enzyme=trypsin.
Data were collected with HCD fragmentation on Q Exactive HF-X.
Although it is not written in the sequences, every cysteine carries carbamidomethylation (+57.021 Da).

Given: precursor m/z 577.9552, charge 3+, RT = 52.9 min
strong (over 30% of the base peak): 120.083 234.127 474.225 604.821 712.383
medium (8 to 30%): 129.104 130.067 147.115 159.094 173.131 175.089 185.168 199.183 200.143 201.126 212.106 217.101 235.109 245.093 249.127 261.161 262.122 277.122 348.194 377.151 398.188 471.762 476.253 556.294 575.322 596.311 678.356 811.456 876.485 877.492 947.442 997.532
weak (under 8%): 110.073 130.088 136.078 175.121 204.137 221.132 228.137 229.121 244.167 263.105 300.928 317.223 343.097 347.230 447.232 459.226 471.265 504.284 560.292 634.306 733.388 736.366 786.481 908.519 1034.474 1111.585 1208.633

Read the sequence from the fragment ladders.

Precursor m/z 577.9552, charge 3+, neutral mass 1730.844 Da.

Beginning at water plus a proton (19.018), read the y ions from the C-terminus:
y1 147.115: +128.097 = K
y2 261.161: +114.046 = N
y3 348.194: +87.033 = S
y4 476.253: +128.059 = Q
y5 575.322: +99.069 = V
y6 712.383: +137.061 = H
y7 811.456: +99.073 = V
y8 997.532: +186.076 = W
y9 1111.585: +114.053 = N
y10 1208.633: +97.048 = P
Whole peptide (MH+) minus the last y ion: 523.22 = a gap, not read here

The b ions, taken from the N-terminus, build up from a proton (1.007):
b2 262.122: +261.115 = a gap that fits F + N (order open)
b3 377.151: +115.029 = D

Between the cleavages of b 377.151 and y 1208.633, by the precursor mass: 147.07 = F

That gives [gap 261.115]DFPNWVHVQSNK; these steps do not settle the rest.

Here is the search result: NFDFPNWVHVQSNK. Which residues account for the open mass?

The gap of 261.115 is NF, calculated 261.111.
Peptide mass: 1730.817 Da (calculated).

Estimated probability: 0.99
Peak annotations:
  110.073 imm H
  120.083 imm F
  129.104 y_1-H2O+
  130.088 y_1-NH3+
  147.115 y_1+
  159.094 imm W
  200.143 internal VQ-CO
  212.106 internal PN
  228.137 internal VQ
  234.127 a_2+
  235.109 internal FD-CO
  245.093 b_2-NH3+
  261.161 y_2+
  262.122 b_2+
  263.105 internal FD
  348.194 y_3+
  377.151 b_3+
  398.188 internal PNW
  459.226 y_4-NH3+
  476.253 y_4+
  556.294 y_9++
  575.322 y_5+
  596.311 y_10-NH3++
  604.821 y_10++
  678.356 y_11++
  712.383 y_6+
  733.388 internal PNWVHV
  811.456 y_7+
  997.532 y_8+
  1111.585 y_9+
  1208.633 y_10+